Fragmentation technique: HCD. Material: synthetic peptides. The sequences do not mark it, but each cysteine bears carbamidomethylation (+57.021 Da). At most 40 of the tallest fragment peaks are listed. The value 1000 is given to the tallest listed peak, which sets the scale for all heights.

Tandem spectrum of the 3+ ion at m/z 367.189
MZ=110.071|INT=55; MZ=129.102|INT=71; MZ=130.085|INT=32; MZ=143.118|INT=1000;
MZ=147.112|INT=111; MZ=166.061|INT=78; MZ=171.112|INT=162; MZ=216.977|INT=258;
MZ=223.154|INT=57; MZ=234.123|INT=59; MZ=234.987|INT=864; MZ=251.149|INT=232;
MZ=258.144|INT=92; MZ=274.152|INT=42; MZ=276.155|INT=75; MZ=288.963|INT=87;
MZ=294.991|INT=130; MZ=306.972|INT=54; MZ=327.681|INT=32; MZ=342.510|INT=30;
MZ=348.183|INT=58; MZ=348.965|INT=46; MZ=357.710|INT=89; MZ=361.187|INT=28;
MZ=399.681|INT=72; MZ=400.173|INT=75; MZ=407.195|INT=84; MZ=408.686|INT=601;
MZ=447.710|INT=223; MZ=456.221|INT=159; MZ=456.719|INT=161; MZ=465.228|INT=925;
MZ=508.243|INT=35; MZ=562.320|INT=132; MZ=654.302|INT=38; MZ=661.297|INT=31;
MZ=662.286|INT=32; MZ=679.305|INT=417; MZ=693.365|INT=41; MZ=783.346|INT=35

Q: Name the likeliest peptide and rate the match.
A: GLLHGNTMEK
Posterior probability: 99%

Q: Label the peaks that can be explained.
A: 147.11 -> y1, 276.16 -> y2, 407.20 -> y3, 508.24 -> y4, 679.31 -> y6, 408.69 -> y7 2+, 465.23 -> y8 2+, 348.18 -> y9 3+, 171.11 -> b2, 693.37 -> b7, 129.10 -> y1-H2O, 130.09 -> y1-NH3, 258.14 -> y2-H2O, 661.30 -> y6-H2O, 662.29 -> y6-NH3, 399.68 -> y7-H2O 2+, 400.17 -> y7-NH3 2+, 456.22 -> y8-H2O 2+, 456.72 -> y8-NH3 2+, 143.12 -> a2, 361.19 -> p-H2O 3+, 223.15 -> internal LH-CO, 251.15 -> internal LH, 110.07 -> H immonium